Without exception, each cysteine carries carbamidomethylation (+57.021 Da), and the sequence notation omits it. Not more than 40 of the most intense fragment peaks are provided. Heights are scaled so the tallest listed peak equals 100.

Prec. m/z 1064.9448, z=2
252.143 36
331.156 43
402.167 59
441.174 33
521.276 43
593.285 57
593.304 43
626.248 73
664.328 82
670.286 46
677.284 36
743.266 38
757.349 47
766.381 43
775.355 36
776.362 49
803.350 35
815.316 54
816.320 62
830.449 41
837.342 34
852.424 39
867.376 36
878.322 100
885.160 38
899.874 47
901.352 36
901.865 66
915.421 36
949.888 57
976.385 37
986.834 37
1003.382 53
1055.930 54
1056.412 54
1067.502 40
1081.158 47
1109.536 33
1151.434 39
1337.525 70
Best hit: GSSVVAYEGQSWHDYCFH
Confidence in the match: less likely
Competing matches: -
Assignments: {"b4": 331.156, "y4": 626.248, "b7": 664.328, "b8-H2O": 775.355, "y6": 878.322, "y14^2": 899.874, "p-H2O^2": 1055.930, "p-NH3^2": 1056.412, "y8": 1151.434}

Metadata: Taxon: Homo sapiens. Sample details: material: esophagogastric junction tissue. The digesting enzyme was trypsin. Acquisition instrument: autoflex.